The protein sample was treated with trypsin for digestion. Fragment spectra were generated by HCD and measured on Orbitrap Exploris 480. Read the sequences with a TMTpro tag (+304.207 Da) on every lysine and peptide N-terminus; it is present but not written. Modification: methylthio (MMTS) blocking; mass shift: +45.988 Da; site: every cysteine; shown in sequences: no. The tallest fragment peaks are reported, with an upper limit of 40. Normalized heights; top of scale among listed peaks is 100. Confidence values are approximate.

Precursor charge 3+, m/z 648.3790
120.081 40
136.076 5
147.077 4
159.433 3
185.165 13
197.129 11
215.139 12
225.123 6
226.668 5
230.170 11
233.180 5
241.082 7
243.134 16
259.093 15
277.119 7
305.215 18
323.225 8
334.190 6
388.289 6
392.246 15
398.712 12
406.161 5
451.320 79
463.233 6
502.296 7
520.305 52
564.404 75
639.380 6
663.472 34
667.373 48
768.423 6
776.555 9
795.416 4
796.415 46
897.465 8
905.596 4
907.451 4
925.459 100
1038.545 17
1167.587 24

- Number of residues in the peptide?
  11 residues long.

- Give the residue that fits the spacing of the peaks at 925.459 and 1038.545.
  Difference 113.086, in line with leucine or isoleucine (L/I) (residue mass 113.084).

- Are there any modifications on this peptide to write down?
  No modifications to list.

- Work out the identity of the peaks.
  - F immonium, 120.081
- internal EL-CO, 215.139
- internal EL-H2O, 225.123
- internal EE-H2O, 241.082
- internal EL, 243.134
- internal EE, 259.093
- internal FE, 277.119
- cleaved tag, 305.215
- b1, 392.246
- internal FEE, 406.161
- y1, 451.320
- b2-H2O, 502.296
- b2, 520.305
- y2, 564.404
- a3, 639.380
- y3, 663.472
- b3, 667.373
- a4, 768.423
- y4, 776.555
- b4, 796.415
- a5, 897.465
- y5, 905.596
- b5-H2O, 907.451
- b5, 925.459
- b6, 1038.545
- b7, 1167.587

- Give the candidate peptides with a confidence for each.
  SQFEELEIVLK
ID confidence: 99%
Alternative assignments: nothing close

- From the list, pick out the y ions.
  y1, y2, y3, y4 and y5.

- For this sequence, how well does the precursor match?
  Calc. m/z 648.3830, error -6.2 ppm.

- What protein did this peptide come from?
  Kinectin (KTN1, Q86UP2), residues 926 to 936.

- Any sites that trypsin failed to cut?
  None were missed.